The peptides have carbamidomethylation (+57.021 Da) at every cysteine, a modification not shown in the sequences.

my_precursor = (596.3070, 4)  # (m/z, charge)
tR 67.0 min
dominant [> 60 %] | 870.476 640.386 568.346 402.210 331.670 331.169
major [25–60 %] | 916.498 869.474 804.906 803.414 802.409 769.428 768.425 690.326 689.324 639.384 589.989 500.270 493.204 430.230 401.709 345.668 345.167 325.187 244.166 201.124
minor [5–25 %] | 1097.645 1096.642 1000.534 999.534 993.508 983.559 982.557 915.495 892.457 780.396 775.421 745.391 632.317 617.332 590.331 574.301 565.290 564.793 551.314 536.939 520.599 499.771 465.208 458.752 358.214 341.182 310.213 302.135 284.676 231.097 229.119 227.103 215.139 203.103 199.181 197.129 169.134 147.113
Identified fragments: y1 at 147.113 | y4 at 430.230 | y9 at 1000.534 | y15(2+) at 804.906 | y15(3+) at 536.939 | b2 at 229.119 | a2 at 201.124
Candidate: EVFLPSTPGLGM[Oxidation]HVEVKDPEGK
Posterior probability: 0.60
Alternatives: n/a
Neutral mass: 2381.199 Da
Further peaks fit a co-eluting peptide: EATFQMELPK, charge 2, m/z 597.30; its peaks: y2 at 244.166 | b3 at 302.135 | y5 at 617.332 | y6 at 745.391 | y7 at 892.457 | y8 at 993.508

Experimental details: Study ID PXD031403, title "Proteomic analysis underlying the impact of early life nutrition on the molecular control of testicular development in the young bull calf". The sample was prepared from Bos taurus. Sample conditions: material: testes parenchyma. The peptides come from proteins digested with trypsin. Peptides were fragmented with HCD and the spectra were recorded on Q Exactive.